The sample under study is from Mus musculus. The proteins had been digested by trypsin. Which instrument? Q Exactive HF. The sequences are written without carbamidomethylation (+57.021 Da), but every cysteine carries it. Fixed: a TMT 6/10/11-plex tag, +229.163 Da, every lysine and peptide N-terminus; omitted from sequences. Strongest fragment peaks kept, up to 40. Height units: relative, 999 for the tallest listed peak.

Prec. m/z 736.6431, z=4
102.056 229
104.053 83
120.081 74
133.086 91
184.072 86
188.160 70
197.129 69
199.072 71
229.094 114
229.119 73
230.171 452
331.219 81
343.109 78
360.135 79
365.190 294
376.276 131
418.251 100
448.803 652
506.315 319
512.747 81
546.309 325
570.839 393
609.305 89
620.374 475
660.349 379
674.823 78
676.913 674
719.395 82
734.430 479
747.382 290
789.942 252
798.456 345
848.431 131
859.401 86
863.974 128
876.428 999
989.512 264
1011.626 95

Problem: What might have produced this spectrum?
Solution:
1) TSQNSELNNMQDLVEDYKK, secure, 99%

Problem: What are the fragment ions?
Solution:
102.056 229 immonium E
104.053 83 immonium M
120.081 74 none
133.086 91 none
184.072 86 none
188.160 70 none
197.129 69 none
199.072 71 none
229.094 114 internal NN
229.119 73 internal DL
230.171 452 cleaved tag
331.219 81 b1
343.109 78 none
360.135 79 internal NNM
365.190 294 none
376.276 131 y1
418.251 100 b2
448.803 652 y3++
506.315 319 y4++
512.747 81 none
546.309 325 b3
570.839 393 y5++
609.305 89 none
620.374 475 y6++
660.349 379 b4
674.823 78 none
676.913 674 y7++
719.395 82 none
734.430 479 y8++
747.382 290 b5
789.942 252 y9-NH3++
798.456 345 y9++
848.431 131 a6
859.401 86 b6-NH3
863.974 128 y10++
876.428 999 b6
989.512 264 b7
1011.626 95 y4

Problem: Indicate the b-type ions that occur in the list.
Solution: b1, b2, b3, b4, b5, b6 and b7.

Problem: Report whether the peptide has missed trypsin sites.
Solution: Missed after K18; count 1.

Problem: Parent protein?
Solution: Keratin, type II cytoskeletal 2 epidermal (KRT2, P35908, Homo sapiens), residues 248 to 266.